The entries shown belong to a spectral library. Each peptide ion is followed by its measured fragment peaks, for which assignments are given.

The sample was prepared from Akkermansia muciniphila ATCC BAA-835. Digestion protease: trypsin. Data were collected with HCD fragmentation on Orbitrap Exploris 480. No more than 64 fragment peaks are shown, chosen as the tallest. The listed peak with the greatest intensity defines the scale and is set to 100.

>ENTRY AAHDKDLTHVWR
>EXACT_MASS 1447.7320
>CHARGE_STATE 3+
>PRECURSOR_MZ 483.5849
{436.226, 100} <y10+++>
{460.265, 65} <y3>
{110.071, 52} <immonium H>
{299.167, 47} <y4++>
{597.325, 45} <y4>
{459.906, 36} <y11+++>
{361.199, 33} <y2>
{585.307, 32} <y9++>
{698.372, 22} <y5>
{653.837, 22} <y10++>
{115.087, 18} <a2>
{926.486, 15} <y7>
{527.791, 14} <y8++>
{349.690, 14} <y5++>
{280.141, 13} <b3>
{253.093, 13} <internal HD>
{638.289, 13} <b6>
{175.119, 13} <y1>
{424.206, 12}
{811.452, 11} <y6>
{406.235, 11} <y6++>
{481.246, 11}
{430.221, 10}
{495.244, 10} <b9++>
{410.208, 10}
{477.913, 9} <precursor-NH3+++>
{395.163, 9} <b4>
{143.082, 9} <b2>
{472.241, 9} <internal DKDL>
{576.297, 8} <y9-H2O++>
{262.129, 8} <b3-H2O>
{710.345, 7}
{477.582, 7} <precursor-H2O+++>
{471.906, 7}
{807.456, 7}
{412.716, 7}
{131.082, 7}
{463.748, 6} <y7++>
{496.216, 6} <internal HDKD>
{129.102, 6}
{209.103, 5} <internal AH>
{341.680, 5}
{1054.580, 5} <y8>
{620.277, 5} <b6-H2O>
{751.369, 5} <b7>
{473.743, 5}
{852.423, 5} <b8>
{359.155, 5} <internal DKD>
{159.076, 4}
{237.135, 4} <internal HV>
{415.201, 4}
{454.233, 4}
{834.416, 4} <b8-H2O>
{439.752, 4}
{682.352, 4}
{544.775, 4} <b10++>
{226.119, 4}
{692.327, 4}
{519.282, 4} <y8-NH3++>
{459.730, 3}
{376.192, 3} <b7++>
{644.829, 3} <y10-H2O++>
{486.240, 3} <b9-H2O++>
{453.903, 3}
$$$$
How sure: 99%

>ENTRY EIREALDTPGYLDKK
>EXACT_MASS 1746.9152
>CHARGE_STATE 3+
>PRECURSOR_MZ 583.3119
{827.425, 100} <b7>
{410.732, 82} <y7++>
{820.457, 82} <y7>
{928.473, 44} <b8>
{723.403, 40} <y6>
{884.448, 36}
{129.102, 34} <y1-H2O>
{546.255, 28} <internal PGYLD>
{275.208, 28} <y2>
{574.300, 25}
{581.303, 22} <b5-H2O>
{712.398, 21} <b6>
{696.381, 21}
{599.315, 20} <b5>
{169.097, 19}
{110.071, 17}
{147.113, 16} <y1>
{136.076, 16} <immonium Y>
{997.523, 15}
{910.459, 15} <b8-H2O>
{573.790, 14}
{577.304, 13} <precursor-H2O+++>
{339.202, 13}
{666.384, 13} <y5>
{674.351, 12} <internal PGYLDK>
{141.102, 11}
{593.296, 11}
{694.384, 11} <b6-H2O>
{499.266, 11}
{175.118, 10}
{461.259, 10} <y8++>
{559.322, 10}
{809.418, 10} <b7-H2O>
{183.149, 10}
{503.316, 9} <y4>
{571.307, 9}
{390.237, 9} <y3>
{955.430, 9}
{155.082, 8} <internal PG>
{464.741, 8} <b8++>
{510.264, 7} <b4-H2O>
{318.145, 7} <internal PGY>
{708.338, 7}
{585.300, 7}
{1036.538, 7} <y9>
{348.692, 7}
{871.403, 6}
{414.216, 6} <b7++>
{430.239, 6}
{547.792, 6}
{215.139, 6} <a2>
{565.301, 6}
{244.129, 6} <internal DK>
{942.499, 6}
{401.724, 6} <y7-H2O++>
{211.144, 6}
{442.725, 6}
{130.086, 5} <y1-NH3>
{921.499, 5} <y8>
{866.457, 5}
{1082.557, 5} <b10>
{229.120, 5} <internal LD>
{802.440, 5} <y7-H2O>
{217.082, 5} <internal DT>
$$$$
How sure: 99%

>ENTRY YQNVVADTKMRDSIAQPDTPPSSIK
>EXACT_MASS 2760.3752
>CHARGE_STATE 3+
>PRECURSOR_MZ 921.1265
{1129.080, 100} <y21++>
{941.494, 88} <y9>
{292.129, 85} <b2>
{1079.550, 74} <y20++>
{1235.638, 70} <y23++>
{136.075, 68} <immonium Y>
{406.172, 62} <b3>
{729.414, 56} <y7>
{628.366, 55} <y6>
{505.240, 44} <b4>
{1080.531, 38}
{181.097, 36}
{986.512, 27} <y18++>
{1044.029, 26} <y19++>
{477.245, 26} <a4>
{910.957, 22} <b16++>
{1178.613, 22} <y22++>
{575.281, 20}
{824.432, 19}
{915.460, 19} <precursor-NH3+++>
{275.102, 18} <b2-NH3>
{1140.590, 16} <y11>
{1130.559, 15}
{1217.594, 15}
{1316.663, 14}
{659.411, 14}
{1120.572, 13} <y21-NH3++>
{674.350, 13}
{1227.119, 12} <y23-NH3++>
{861.106, 12}
{471.252, 11} <y9++>
{102.393, 11}
{347.229, 11} <y3>
{604.310, 11} <b5>
{313.187, 11} <internal NVV>
{147.113, 10} <y1>
{186.124, 10} <internal NV-CO>
{1529.762, 10}
{909.455, 10}
{824.114, 10}
{214.118, 10} <internal NV>
{1016.997, 9} <b18++>
{129.102, 9} <y1-H2O>
{476.209, 9}
{872.445, 8} <y16++ 13C>
{1070.550, 8} <y20-H2O++>
{797.403, 8}
{1071.530, 8}
{1120.082, 7} <y21-H2O++>
{547.287, 7}
{1069.545, 7} <y10>
{871.943, 7} <y16++>
{1340.704, 7} <y13>
{1067.525, 7} <b19++>
{342.178, 7} <internal QNV>
{1052.532, 7} <y10-NH3>
{855.434, 7}
{866.781, 7} <y24+++>
{903.480, 7}
{460.218, 6}
{935.992, 6} <y17++>
{389.146, 6} <b3-NH3>
{576.314, 6} <a5>
{531.320, 6} <y5>
$$$$
How sure: 90%

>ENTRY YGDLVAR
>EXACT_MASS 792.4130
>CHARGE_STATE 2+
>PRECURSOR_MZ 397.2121
{147.113, 100}
{223.108, 73}
{136.076, 65} <immonium Y>
{630.356, 53} <y6>
{129.102, 43}
{130.086, 27}
{570.372, 25}
{310.176, 21}
{225.098, 18}
{573.335, 18} <y5>
{458.307, 14} <y4>
{251.102, 13}
{175.119, 10} <y1>
{694.353, 9}
{345.224, 9} <y3>
{457.288, 9}
{354.219, 9}
{389.164, 9}
{579.323, 8}
{336.119, 7} <b3>
{246.156, 6} <y2>
{333.635, 6}
{221.091, 5} <b2>
{466.242, 5}
{120.081, 5}
{193.098, 5} <a2>
{208.072, 4}
{110.071, 4}
{197.104, 4}
{147.044, 4}
{442.276, 3}
{338.181, 3}
{272.171, 3}
{292.164, 3}
{351.164, 3}
{423.718, 3}
{379.197, 3}
{187.108, 2}
{371.212, 2}
{290.170, 2}
{481.229, 2}
{688.399, 2}
{215.103, 2}
{530.765, 2}
{101.108, 2}
{457.217, 2}
{535.250, 2}
{119.049, 2}
{148.076, 2}
{333.679, 2}
{115.087, 2}
{104.053, 2}
{169.134, 2}
{553.347, 2}
{367.198, 2}
{286.142, 2} <internal GDL>
{175.087, 2}
{666.255, 2}
{676.353, 2}
{369.177, 2}
{421.212, 2}
{681.338, 2}
{158.092, 2} <y1-NH3>
{801.480, 2}
$$$$
How sure: 90%

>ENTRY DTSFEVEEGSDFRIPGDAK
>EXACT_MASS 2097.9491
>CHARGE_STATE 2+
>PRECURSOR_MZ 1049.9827
{487.251, 100} <y5>
{218.150, 85} <y2>
{903.505, 74} <y8>
{1420.673, 73} <y13>
{1162.585, 70} <y11>
{580.225, 61} <b5>
{1291.626, 52} <y12>
{286.103, 47} <b3-H2O>
{1041.484, 43}
{433.171, 33} <b4-H2O>
{1519.738, 32} <y14>
{856.987, 29}
{679.292, 25} <b6>
{1882.819, 25} <b17 13C>
{942.446, 24} <y17++ 13C>
{562.214, 22} <b5-H2O>
{1040.991, 21}
{364.150, 21} <internal SFE>
{760.372, 20} <y14++>
{992.469, 20} <y18++>
{1612.716, 20} <b14>
{129.102, 19} <y1-H2O>
{941.944, 19} <y17++>
{147.113, 18} <y1>
{1881.815, 18} <b17>
{277.118, 17} <internal FE>
{1105.563, 16} <y10>
{661.280, 16} <b6-H2O>
{120.081, 16} <immonium F>
{898.433, 16} <y16++>
{268.092, 15}
{116.724, 15}
{600.336, 15} <y6>
{1648.791, 15} <y15>
{824.893, 15} <y15++>
{304.114, 14} <b3>
{451.181, 14} <b4>
{1018.525, 14} <y9>
{756.436, 13} <y7>
{1584.724, 13} <a14>
{808.335, 13} <b7>
{1402.667, 12} <y13-H2O>
{1203.528, 12}
{1499.635, 12} <b13>
{341.146, 11} <internal PGDA>
{217.081, 11} <b2>
{116.736, 11}
{207.113, 10} <internal SF-CO>
{469.242, 10} <y5-H2O>
{235.108, 10} <internal SF>
{130.086, 10} <y1-NH3>
{1273.617, 9} <y12-H2O>
{199.071, 9} <b2-H2O>
{116.669, 9}
{1164.570, 9}
{686.364, 8}
{945.440, 8}
{552.230, 8} <a5>
{1521.714, 8}
{376.188, 8} <internal FEV>
{1042.534, 8}
{710.839, 8} <y13++>
{1302.597, 8}
{405.176, 8}
$$$$
How sure: 99%